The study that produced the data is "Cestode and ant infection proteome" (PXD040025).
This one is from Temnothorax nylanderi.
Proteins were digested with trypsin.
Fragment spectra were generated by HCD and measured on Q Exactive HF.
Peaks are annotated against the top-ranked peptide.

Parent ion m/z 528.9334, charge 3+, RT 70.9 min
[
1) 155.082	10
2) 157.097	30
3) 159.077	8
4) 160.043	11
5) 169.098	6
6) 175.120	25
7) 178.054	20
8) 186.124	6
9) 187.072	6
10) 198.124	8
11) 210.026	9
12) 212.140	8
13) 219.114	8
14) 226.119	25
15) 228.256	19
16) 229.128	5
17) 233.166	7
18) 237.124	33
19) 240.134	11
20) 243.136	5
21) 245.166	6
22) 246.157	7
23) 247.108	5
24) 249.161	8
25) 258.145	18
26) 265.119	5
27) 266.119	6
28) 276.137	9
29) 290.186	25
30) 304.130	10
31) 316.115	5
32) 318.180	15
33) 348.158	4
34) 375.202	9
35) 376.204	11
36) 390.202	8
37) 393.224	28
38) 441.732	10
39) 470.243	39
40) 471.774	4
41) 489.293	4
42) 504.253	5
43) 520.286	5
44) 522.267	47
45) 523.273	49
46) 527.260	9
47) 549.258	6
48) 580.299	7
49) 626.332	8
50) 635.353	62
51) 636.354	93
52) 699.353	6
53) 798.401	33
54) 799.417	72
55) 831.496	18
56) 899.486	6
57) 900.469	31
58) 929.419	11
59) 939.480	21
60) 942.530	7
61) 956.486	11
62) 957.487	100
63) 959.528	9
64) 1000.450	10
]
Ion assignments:
390.202: y3
527.260: y4
626.332: y5
929.419: y8
1000.450: y9
549.258: y10²⁺
318.180: b2
258.145: y2-H2O
290.186: a2
Suggested sequence: (cam)-IFLGPAMGDVHNEK - 35%